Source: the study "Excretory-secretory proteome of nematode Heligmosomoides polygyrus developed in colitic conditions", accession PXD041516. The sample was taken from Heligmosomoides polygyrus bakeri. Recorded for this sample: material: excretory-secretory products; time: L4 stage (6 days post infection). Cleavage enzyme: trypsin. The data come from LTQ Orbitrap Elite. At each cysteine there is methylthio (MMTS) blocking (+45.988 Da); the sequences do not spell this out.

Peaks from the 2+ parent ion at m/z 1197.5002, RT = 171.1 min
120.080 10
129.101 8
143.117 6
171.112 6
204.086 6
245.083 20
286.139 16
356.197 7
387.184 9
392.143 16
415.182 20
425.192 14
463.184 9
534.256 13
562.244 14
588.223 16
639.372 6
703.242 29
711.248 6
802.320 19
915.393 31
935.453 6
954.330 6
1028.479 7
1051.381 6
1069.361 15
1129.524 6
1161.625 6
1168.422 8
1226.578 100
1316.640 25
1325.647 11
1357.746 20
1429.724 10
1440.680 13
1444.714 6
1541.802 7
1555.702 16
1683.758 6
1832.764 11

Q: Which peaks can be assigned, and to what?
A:
mz,ion
120.08,immonium F
129.10,y1-H2O+
143.12,a2+
171.11,b2+
286.14,b3+
387.18,a4+
392.14,int. DEF
415.18,b4+
534.26,a5+
562.24,b5+
639.37,int. PTILVD
703.24,y5+
711.25,b6+
802.32,y6+
915.39,y7+
954.33,b8+
1028.48,y8+
1069.36,b9+
1129.52,y9+
1168.42,b10+
1226.58,y10+
1325.65,y11+
1440.68,y12+
1555.70,y13+
1683.76,y14+
1832.76,y15+

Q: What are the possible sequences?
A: {"AVDEFCQDDVPTILVDYCEK": 0.99}

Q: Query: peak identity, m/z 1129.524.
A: m/z 1129.524 represents y9+, namely the last 9 residues (TILVDYCEK), charge 1+.

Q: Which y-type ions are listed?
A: y5, y6, y7, y8, y9, y10, y11, y12, y13, y14 and y15.

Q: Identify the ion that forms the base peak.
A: m/z 1226.578 is assigned as y10+, that is, the last 10 residues (PTILVDYCEK), charge 1+.

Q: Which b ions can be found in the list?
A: b2, b3, b4, b5, b6, b8, b9 and b10.